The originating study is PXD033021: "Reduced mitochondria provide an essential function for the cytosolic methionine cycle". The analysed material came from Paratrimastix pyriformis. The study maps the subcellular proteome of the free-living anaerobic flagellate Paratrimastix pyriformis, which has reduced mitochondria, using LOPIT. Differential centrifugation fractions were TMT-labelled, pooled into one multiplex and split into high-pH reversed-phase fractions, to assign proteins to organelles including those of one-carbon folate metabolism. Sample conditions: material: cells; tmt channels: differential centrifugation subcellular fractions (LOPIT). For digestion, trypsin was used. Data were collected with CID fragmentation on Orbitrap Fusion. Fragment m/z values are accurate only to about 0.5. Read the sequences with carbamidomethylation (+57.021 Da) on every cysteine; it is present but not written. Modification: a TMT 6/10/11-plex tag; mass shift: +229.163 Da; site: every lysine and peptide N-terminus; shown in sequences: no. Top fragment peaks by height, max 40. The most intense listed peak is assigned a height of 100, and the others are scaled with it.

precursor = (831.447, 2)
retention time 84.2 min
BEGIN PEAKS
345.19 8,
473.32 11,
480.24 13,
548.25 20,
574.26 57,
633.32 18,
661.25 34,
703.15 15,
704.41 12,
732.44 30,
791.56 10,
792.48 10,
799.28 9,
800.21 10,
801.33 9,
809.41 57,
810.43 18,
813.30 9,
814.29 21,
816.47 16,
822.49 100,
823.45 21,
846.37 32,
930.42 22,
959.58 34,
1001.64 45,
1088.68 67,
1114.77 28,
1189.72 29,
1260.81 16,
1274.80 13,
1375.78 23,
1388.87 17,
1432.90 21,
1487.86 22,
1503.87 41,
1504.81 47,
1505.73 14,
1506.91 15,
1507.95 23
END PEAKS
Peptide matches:
1) GTCLANLETAQVR - very high
Modifications: only the fixed ones
Molecular formula: C66[13C]4H121N20[15N]O23S
Calculated mass: 1660.8769 Da
Cleavages seen: 12 of 12
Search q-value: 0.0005
Source protein: WS beta-transducin repeats protein (PAPYR_721, A0ABQ8UZB0)
Neutral mass: 1660.879 Da
Order not fixed by the main ion series: none
Matched peaks:
BEGIN PEAKS
345.19 8 (n/a),
473.32 11 (y4),
480.24 13 (n/a),
548.25 20 (b3),
574.26 57 (y5),
633.32 18 (a4),
661.25 34 (b4),
703.15 15 (n/a),
704.41 12 (a5),
732.44 30 (b5),
791.56 10 (n/a),
792.48 10 (n/a),
799.28 9 (n/a),
800.21 10 (n/a),
801.33 9 (n/a),
809.41 57 (n/a),
810.43 18 (n/a),
813.30 9 (n/a),
814.29 21 (n/a),
816.47 16 (y7),
822.49 100 (prec-18(2+)),
823.45 21 (n/a),
846.37 32 (b6),
930.42 22 (y8),
959.58 34 (b7),
1001.64 45 (y9),
1088.68 67 (b8),
1114.77 28 (y10),
1189.72 29 (b9),
1260.81 16 (b10),
1274.80 13 (y11),
1375.78 23 (y12),
1388.87 17 (b11),
1432.90 21 (n/a),
1487.86 22 (b12),
1503.87 41 (n/a),
1504.81 47 (n/a),
1505.73 14 (n/a),
1506.91 15 (n/a),
1507.95 23 (n/a)
END PEAKS